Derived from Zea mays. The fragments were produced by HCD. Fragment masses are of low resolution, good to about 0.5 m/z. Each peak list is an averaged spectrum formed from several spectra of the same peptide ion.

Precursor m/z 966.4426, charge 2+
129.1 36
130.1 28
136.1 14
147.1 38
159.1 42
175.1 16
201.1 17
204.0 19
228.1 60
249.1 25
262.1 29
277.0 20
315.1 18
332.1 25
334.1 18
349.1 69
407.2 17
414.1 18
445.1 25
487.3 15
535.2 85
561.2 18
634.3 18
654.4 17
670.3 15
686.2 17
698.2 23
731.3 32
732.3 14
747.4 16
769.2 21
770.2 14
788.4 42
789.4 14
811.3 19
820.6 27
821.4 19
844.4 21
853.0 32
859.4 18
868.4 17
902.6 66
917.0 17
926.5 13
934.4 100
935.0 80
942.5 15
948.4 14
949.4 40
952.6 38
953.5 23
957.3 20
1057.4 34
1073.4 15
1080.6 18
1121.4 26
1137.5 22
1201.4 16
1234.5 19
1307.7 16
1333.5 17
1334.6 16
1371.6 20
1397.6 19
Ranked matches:
* VQWM[Oxidation]HIDM[Oxidation]AGPVWSDK	98%
Chemical formula: C86H126N22O25S2; Intensity explained: 48%; Residues whose order the peaks leave open: none
Annotation:
129.1  y1-18
147.1  y1
159.1  Imm-W
228.1  b2
262.1  y2
332.1  y3-17
349.1  y3
414.1  b3
535.2  y4
561.2  b4
634.3  y5
670.3  a5
686.2  y12^2+
698.2  b5
731.3  y6
732.3  y6 iso1
788.4  y7
789.4  y7 iso1
811.3  b6
853.0  y14^2+
859.4  y8
917.0  y15^2+
926.5  b7
957.3  prec-18^2+
1073.4  b8
1121.4  y10
1201.4  b10
1234.5  y11
1371.6  y12
1397.6  b12